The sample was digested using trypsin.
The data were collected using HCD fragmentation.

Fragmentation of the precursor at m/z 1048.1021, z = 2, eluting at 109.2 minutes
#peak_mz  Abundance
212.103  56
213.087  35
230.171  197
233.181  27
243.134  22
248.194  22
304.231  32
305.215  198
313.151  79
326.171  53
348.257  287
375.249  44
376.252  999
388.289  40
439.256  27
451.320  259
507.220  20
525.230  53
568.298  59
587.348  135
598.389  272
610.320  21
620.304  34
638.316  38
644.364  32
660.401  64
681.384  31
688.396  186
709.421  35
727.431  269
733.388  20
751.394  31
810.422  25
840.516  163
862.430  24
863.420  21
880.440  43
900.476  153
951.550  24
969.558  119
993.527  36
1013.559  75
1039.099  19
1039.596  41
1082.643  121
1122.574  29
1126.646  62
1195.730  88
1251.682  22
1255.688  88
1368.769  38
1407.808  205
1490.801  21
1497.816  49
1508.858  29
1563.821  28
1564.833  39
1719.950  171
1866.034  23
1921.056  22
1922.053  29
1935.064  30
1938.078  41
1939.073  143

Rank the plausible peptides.
[TMTpro]-APNTPDILEIEFK[TMTpro]
Posterior probability: 0.99

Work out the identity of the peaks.
376.252 (b1), 348.257 (a1), 598.389 (y2), 727.431 (y3), 451.320 (y1), 1407.808 (y9), 305.215 (intact tag), 688.396 (b4), 1719.950 (y12), 840.516 (y4), 900.476 (b6), 587.348 (b3), 1082.643 (y6), 969.558 (y5), 1195.730 (y7), 1255.688 (b9), 313.151 (PNT internal), 1013.559 (b7), 660.401 (a4), 1126.646 (b8), 568.298 (PDILE internal), 212.103 (PN internal), 326.171 (PDI internal), 525.230 (PNTPD internal), 1497.816 (b11), 1039.596 (precursor-NH3^2), 638.316 (PNTPDI internal), 1368.769 (b10), 213.087 (PD internal), 709.421 (y3-H2O), 681.384 (PDILEI internal), 1508.858 (y10), 439.256 (PDIL internal), 951.550 (y5-H2O), 243.134 (LE internal), 1039.099 (precursor-H2O^2)

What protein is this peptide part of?
Argininosuccinate synthase (ASS1, P00966, Homo sapiens), residues 216 to 228.

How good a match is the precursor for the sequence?
+1.8 ppm, based on a calculated m/z of 1048.1002.

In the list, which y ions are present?
y1, y2, y3, y4, y5, y6, y7, y9, y10 and y12.